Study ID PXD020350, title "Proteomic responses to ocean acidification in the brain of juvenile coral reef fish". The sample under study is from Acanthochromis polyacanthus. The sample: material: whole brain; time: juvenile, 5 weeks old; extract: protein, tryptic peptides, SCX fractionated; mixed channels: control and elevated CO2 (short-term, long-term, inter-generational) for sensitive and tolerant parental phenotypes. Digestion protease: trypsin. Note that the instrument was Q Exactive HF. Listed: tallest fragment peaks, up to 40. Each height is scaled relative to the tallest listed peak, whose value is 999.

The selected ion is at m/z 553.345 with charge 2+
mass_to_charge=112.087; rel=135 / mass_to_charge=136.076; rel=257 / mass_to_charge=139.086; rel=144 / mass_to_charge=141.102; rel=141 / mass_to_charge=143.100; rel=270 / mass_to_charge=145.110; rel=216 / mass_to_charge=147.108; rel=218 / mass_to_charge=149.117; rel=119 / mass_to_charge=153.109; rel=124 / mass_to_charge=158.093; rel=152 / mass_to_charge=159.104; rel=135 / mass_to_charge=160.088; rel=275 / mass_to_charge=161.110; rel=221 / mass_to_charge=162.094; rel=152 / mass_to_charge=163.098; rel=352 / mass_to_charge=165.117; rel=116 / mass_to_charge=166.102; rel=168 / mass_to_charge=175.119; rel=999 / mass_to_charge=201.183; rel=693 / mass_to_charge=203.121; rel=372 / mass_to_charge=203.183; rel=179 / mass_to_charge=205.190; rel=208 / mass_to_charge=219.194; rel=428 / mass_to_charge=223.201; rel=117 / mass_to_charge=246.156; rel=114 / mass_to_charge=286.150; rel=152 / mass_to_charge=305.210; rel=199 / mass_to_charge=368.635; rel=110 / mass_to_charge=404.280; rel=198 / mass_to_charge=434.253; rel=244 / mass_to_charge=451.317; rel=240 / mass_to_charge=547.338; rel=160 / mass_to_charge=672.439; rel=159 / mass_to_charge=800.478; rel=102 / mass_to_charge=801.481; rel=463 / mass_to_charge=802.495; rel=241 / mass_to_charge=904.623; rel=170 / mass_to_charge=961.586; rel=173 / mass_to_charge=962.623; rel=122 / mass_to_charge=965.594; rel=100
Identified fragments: y1 175.119 | b1 434.253 | tag ion 305.210 | b2 547.338 | y6 672.439 | y1-NH3 158.093 | R-NH3 immonium 112.087 | y2 246.156
Sequence: (itraq8)-EILTVAR
Probability correct: 0.30
Close rivals: (itraq8)-ELIATVR (confidence 0.30)
Another sequence also explains some of the peaks.
Neutral mass: 1104.675 Da